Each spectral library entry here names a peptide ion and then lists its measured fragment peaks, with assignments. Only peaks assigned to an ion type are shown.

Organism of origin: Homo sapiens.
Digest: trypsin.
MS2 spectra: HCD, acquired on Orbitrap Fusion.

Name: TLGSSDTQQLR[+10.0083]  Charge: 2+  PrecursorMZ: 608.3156
185.13 [12] [y1]
187.14 [59] [a2]
215.14 [8] [b2]
655.38 [8] [y5]
770.42 [11] [y6]
857.44 [23] [y7]
944.47 [13] [y8]
1001.48 [100] [y9]
Chance of being right: 0.99

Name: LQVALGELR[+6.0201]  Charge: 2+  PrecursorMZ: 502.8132
171.11 [3] [internal VA]
181.14 [4] [y1]
225.12 [11] [b2-NH3]
242.15 [43] [b2]
277.20 [4] [y2-NH3]
294.22 [12] [y2]
341.22 [6] [b3]
437.27 [6] [y8-H2O++]
480.29 [23] [y4]
593.37 [20] [y5]
664.41 [61] [y6]
763.48 [100] [y7]
874.52 [13] [y8-NH3]
Chance of being right: 0.99

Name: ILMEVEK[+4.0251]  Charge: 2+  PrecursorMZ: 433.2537
133.13 [20] [y1-H2O]
134.11 [10] [y1-NH3]
151.14 [20] [y1]
199.18 [77] [a2]
227.18 [20] [b2]
262.17 [35] [y2-H2O]
280.18 [26] [y2]
360.16 [25] [internal MEV]
374.17 [21] [internal LME]
379.25 [33] [y3]
508.29 [22] [y4]
639.33 [100] [y5]
Chance of being right: 0.99